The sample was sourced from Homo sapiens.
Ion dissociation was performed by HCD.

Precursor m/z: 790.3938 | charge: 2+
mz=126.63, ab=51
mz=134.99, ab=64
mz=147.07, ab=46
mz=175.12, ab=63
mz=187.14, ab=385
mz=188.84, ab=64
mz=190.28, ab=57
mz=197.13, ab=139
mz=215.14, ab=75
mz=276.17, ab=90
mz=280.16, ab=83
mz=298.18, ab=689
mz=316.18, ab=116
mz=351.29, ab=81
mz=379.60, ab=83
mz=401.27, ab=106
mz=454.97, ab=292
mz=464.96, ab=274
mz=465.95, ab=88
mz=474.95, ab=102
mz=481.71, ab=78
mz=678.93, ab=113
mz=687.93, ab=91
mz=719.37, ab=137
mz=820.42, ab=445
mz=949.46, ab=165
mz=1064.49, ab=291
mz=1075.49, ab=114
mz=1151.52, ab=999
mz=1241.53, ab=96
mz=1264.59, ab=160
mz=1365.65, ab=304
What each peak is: 175.12 (y1), 187.14 (a2), 197.13 (b2-18), 215.14 (b2), 276.17 (y2), 298.18 (b3-18), 316.18 (b3), 719.37 (y6), 820.42 (y7), 949.46 (y8), 1064.49 (y9), 1151.52 (y10), 1264.59 (y11), 1365.65 (y12)
Interpretation: ITTISDETSEQVTR, very strong
Chemical formula: C64H110N18O28
Precursor mass error: -0.4 ppm
Intensity explained: 68%
Bond coverage: 9 of 13
Protein: GA-binding protein alpha chain (GABPA, Q06546)
Observed mass: 1578.773 Da